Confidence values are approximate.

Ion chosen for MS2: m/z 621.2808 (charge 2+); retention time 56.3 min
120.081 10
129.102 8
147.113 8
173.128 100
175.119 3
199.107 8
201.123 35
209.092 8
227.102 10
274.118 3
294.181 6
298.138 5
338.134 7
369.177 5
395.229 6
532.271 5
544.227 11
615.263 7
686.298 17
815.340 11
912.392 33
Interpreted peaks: 147.113 y1 +K; 294.181 y2 +F; 395.229 y3 +T; 544.227 y4 +C(+45.99); 615.263 y5 +A; 686.298 y6 +A; 815.340 y7 +E; 912.392 y8 +P; 201.123 b2 +SL; 129.102 y1-H2O; 173.128 a2; 199.107 int. EP-CO; 209.092 int. EP-H2O; 227.102 int. EP; 298.138 int. PEA; 369.177 int. PEAA; 120.081 imm. F
Candidate peptides:
- SLEPEAAC(+45.99)TFK: 99%
Modified residues: methylthio (MMTS) blocking on C8 | Elemental formula: C53H84N12O18S2 | Calculated monoisotopic mass: 1240.5468 Da | Intensity explained: 94% | Cleavages seen: 9 of 10 | Protein: Protein irg-7 (irg-7, A0A131MBU3) | Species: Caenorhabditis elegans

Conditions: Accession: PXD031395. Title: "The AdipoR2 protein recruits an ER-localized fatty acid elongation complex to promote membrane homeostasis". Species in the dataset: Caenorhabditis elegans and Homo sapiens. Conditions of this sample: material: whole worms; extract: anti-HA immunoprecipitate; method: Q Exactive HF, HCD. Protein cleavage by trypsin. The peptide ions were fragmented by HCD.